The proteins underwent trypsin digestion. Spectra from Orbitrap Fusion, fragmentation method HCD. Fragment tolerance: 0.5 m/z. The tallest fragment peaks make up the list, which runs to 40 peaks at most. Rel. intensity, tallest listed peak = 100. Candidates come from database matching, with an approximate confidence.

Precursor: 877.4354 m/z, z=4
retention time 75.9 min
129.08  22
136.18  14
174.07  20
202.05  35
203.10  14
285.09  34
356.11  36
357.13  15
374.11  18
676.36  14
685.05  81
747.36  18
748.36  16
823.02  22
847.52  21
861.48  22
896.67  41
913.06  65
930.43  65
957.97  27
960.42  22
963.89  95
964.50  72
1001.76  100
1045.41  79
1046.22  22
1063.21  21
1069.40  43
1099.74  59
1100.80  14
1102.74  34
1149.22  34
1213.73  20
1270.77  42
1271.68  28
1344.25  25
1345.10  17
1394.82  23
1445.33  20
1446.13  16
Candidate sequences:
#1 NSTAMLTTFNEVNMKPIMDLRKQYGEAFEK [90%]
Calculated mass: 3505.7044 Da
Precursor neutral mass: 3505.712 Da
Stretches of unproven order: N1-S2, T3-A4, V12-K15, P16-D19, L20-K30
Peak identities:
y(1)-18	129.08
imm. Y	136.18
a(2)	174.07
b(2)	202.05
b(3)-18	285.09
b(4)-18	356.11
b(4)	374.11
y(11)^2+	685.05
y(21)^3+	847.52
y(22)^3+	896.67
y(15)^2+	913.06
y(23)^3+	930.43
y(24)-18^3+	957.97
y(24)^3+	963.89
y(25)^3+	1001.76
y(26)^3+	1045.41
y(18)^2+ or y(9)	1099.74
y(28)^3+	1102.74
y(19)^2+	1149.22
y(20)^2+	1213.73
y(21)^2+	1270.77
y(22)^2+	1344.25
y(23)^2+	1394.82
y(24)^2+	1445.33